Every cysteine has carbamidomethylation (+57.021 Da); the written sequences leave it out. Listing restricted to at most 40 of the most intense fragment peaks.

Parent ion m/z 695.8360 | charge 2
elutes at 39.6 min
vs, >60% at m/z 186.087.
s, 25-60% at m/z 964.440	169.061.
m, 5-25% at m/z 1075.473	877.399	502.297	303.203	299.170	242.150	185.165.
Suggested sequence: GQIQSMEDAQGVK
Assignment confidence: confident
Calculated monoisotopic mass: 1389.6558 Da | Matched intensity: 97% | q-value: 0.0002 | Precursor neutral mass: 1389.657 Da | Stretches of unproven order: G1-Q2, M6-D8, A9-Q10, G11-K13
Annotation: 186.087 (b2) | 169.061 (b2-NH3) | 964.440 (y9) | 299.170 (b3) | 502.297 (y5) | 303.203 (y3) | 242.150 (int. QI) | 877.399 (y8) | 1075.473 (y10-NH3)

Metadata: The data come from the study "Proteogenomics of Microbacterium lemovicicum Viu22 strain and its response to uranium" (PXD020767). The sample originates from Microbacterium sp. LEw-1055. Proteins separated by SDS-PAGE, bands sliced and digested with trypsin; peptides analysed by nanoLC-MS/MS on a Q Exactive HF with a 180-min gradient. Recorded for this sample: strain: Viu22. Digestion was done with trypsin. The measurements were made on Q Exactive HF.